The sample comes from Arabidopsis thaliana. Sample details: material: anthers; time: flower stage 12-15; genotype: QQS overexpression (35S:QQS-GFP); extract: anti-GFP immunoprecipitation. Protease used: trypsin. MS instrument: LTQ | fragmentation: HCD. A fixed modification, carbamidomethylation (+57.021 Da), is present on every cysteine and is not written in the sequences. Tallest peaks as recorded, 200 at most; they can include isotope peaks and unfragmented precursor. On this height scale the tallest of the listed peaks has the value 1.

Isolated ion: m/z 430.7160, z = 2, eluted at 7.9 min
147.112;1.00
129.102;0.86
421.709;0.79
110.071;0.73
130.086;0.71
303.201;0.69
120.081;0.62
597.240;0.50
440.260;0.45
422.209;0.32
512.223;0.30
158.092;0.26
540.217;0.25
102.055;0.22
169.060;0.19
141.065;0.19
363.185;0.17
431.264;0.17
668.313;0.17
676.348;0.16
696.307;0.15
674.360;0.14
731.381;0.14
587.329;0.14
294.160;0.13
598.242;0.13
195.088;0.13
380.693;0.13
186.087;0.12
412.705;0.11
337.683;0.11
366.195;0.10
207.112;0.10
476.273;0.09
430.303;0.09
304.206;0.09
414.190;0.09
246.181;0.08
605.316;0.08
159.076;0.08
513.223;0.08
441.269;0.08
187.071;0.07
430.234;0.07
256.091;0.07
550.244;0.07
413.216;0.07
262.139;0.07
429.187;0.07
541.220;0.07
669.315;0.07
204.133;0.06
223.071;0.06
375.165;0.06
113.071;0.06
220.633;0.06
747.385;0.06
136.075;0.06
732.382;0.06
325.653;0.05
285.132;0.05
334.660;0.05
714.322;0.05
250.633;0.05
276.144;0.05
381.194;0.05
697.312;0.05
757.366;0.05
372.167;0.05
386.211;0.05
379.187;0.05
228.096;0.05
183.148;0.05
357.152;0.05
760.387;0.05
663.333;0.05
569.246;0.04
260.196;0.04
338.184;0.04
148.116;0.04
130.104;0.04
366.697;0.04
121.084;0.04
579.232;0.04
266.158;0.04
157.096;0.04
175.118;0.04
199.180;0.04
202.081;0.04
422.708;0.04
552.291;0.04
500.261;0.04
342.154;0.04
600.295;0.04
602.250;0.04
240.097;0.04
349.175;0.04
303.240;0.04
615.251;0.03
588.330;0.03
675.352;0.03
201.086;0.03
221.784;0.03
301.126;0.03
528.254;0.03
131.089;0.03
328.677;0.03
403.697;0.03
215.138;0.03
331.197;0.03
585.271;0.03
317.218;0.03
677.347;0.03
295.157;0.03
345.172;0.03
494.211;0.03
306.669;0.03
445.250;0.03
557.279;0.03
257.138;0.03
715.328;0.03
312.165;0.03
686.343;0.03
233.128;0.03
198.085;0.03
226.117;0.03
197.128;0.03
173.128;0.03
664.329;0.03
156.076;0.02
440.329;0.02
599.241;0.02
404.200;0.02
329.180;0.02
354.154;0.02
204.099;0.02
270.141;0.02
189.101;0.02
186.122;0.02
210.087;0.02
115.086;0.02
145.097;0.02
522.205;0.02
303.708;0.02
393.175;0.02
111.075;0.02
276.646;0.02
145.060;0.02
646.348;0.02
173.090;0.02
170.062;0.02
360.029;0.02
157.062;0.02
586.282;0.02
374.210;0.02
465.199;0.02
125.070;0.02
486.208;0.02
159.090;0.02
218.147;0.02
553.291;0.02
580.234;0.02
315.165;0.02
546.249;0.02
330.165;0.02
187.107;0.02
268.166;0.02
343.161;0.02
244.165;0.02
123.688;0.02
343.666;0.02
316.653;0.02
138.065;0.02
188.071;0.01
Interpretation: EGSFHGVK
Assignment confidence: 0.99
Also possible: none
Modifications: none
Matched intensity: 63%
Bonds covered: 7 of 7
Neutral mass: 859.417 Da
Residues whose order the peaks leave open: none
Assignments: 147.112 is y1 | 129.102 is y1-18 | 421.709 is parent-18^2 | 110.071 is imm(H) | 130.086 is y1-17 | 303.201 is y3 | 120.081 is imm(F) | 597.240 is b6-18 | 440.260 is y4 | 422.209 is parent-18^2 13C | 540.217 is b5-18 | 102.055 is a1 | 169.060 is b2-18 | 696.307 is b7-18 | 674.360 is y6 | 731.381 is y7 | 587.329 is y5 | 598.242 is b6-18 13C | 195.088 is internal HG | 337.683 is y6^2 | 366.195 is y7^2 | 304.206 is y3 13C | 246.181 is y2 | 159.076 is a2 | 187.071 is b2 | 256.091 is b3-18 | 429.187 is internal GSFH | 541.220 is b5-18 13C | 220.633 is y4^2 | 732.382 is y7 13C | 285.132 is internal FH | 714.322 is b7 | 697.312 is b7-18 13C | 372.167 is internal SFH | 338.184 is y6^2 13C | 148.116 is y1 13C | 130.104 is y1-18 13C | 366.697 is y7^2 13C | 121.084 is imm(F) 13C | 157.096 is internal GV | 422.708 is parent-18^2 13C2 | 342.154 is internal FHG | 615.251 is b6 | 588.330 is y5 13C | 131.089 is y1-17 13C | 328.677 is y6-18^2 | 257.138 is internal FH-28 | 715.328 is b7 13C | 599.241 is b6-18 13C2 | 329.180 is y6-18^2 13C | 354.154 is internal SFH-18 | 111.075 is imm(H) 13C | 145.060 is internal GS | 170.062 is b2-18 13C